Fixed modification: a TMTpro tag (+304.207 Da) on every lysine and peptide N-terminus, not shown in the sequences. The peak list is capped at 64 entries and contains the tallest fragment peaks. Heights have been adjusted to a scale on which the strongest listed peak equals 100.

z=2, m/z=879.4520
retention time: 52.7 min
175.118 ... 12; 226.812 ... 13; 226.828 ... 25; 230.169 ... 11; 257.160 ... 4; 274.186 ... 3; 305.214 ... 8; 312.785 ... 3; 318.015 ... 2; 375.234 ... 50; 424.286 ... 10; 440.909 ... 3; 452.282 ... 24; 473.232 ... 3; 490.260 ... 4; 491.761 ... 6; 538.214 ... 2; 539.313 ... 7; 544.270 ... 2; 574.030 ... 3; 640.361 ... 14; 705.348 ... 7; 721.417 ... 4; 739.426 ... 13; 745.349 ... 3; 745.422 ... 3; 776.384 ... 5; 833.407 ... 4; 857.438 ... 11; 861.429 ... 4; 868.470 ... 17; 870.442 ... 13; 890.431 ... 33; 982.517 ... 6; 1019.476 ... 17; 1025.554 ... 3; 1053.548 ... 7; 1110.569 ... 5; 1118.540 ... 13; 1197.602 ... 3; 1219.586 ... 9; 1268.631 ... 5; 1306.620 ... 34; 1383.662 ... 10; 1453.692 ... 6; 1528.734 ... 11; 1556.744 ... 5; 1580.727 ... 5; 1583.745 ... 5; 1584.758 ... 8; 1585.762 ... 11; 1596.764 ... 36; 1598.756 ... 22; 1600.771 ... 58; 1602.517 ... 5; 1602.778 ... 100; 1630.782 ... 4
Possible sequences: {"FSTVQ[Deamidated]GGAGSADTVR": "secure"}
Molecular formula: C68[13C]7H121N19[15N]2O27 | Explained intensity: 49% | Backbone bonds with an ion: 14 of 14 | Precursor neutral mass: 1756.889 Da
Identified fragments: 375.234: y3, 1306.620: y14, 890.431: y10, 452.282: b1, 868.470: b5, 1019.476: y11, 640.361: b3, 1118.540: y12, 739.426: b4, 870.442: precursor-H2O²⁺, 175.118: y1, 1383.662: b12, 424.286: a1, 1219.586: y13, 305.214: tag ion, 1053.548: b8, 539.313: b2, 705.348: y7, 982.517: b7, 1110.569: b9, 776.384: y8, 1268.631: b11, 490.260: y4, 257.160: y2-NH3, 833.407: y9, 721.417: b4-H2O, 473.232: y4-NH3, 1197.602: b10, 274.186: y2, 1025.554: a8, 544.270: y5-NH3

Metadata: The proteins were cleaved with trypsin. The instrument in this experiment was Orbitrap Fusion Lumos.